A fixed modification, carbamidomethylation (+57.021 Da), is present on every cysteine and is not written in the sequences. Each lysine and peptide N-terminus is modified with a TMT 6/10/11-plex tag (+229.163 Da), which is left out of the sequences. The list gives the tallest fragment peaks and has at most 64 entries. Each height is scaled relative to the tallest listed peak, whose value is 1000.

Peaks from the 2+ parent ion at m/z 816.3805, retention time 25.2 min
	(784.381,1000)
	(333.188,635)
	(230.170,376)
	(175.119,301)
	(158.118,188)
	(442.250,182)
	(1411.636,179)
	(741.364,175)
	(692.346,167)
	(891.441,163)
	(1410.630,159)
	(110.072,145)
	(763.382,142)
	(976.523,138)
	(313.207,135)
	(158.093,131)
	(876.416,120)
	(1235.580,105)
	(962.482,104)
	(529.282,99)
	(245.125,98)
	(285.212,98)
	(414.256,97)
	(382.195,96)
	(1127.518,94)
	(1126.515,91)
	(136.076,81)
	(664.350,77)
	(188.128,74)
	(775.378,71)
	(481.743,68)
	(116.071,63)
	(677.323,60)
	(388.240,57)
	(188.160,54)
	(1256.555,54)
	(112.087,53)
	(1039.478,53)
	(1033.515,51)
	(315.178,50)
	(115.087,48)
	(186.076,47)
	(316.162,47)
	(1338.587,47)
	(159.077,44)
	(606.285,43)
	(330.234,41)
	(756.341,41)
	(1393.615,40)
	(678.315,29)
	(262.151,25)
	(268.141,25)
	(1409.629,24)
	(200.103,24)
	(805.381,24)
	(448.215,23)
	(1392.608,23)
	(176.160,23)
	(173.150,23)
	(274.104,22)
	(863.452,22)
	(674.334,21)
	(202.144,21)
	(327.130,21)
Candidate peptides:
#1 M[Oxidation]ESYAQAASDASR (0.99)
Molecular formula: C63[13C]4H107N18[15N]O26S
Precursor mass error: +0.3 ppm
Protein match: Protein unc-45 homolog B (Unc45b, Q8CGY6)
Species: Mus musculus
Precursor neutral mass: 1630.746 Da
Order not fixed by the main ion series: M1-E2, A8-S9
Fragment assignments:
* 175.119 = y1 +R
* 262.151 = y2 +S
* 333.188 = y3 +A
* 448.215 = y4 +D
* 606.285 = y6 +AS
* 677.323 = y7 +A
* 805.381 = y8 +Q
* 876.416 = y9 +A
* 1039.478 = y10 +Y
* 1126.515 = y11 +S
* 756.341 = b4
* 158.093 = y1-NH3
* 245.125 = y2-NH3
* 315.178 = y3-H2O
* 316.162 = y3-NH3
* 442.250 = b2-CH4SO
* 529.282 = b3-CH4SO
* 692.346 = b4-CH4SO
* 763.382 = b5-CH4SO
* 891.441 = b6-CH4SO
* 962.482 = b7-CH4SO
* 1033.515 = b8-CH4SO
* 1235.580 = b10-CH4SO
* 784.381 = parent-CH4SO 2+
* 274.104 = int ASD
* 112.087 = Imm-R-NH3
* 136.076 = Imm-Y
* 230.170 = cleaved tag
* 1127.518 = y11 iso1

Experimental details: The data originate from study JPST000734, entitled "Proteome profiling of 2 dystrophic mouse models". The biological material was derived from Mus musculus. Conditions of this sample: strain: C57BL/6 background; material: tibialis anterior muscle; health: mixed: healthy and Duchenne muscular dystrophy models; time: 16 weeks of age; multiplexed genotypes: wild type, mdx, mdx52 (3 mice each); fraction: IEF fraction 30. Cleaved with trypsin. The mass spectrometer used was Q Exactive, with HCD as the fragmentation method.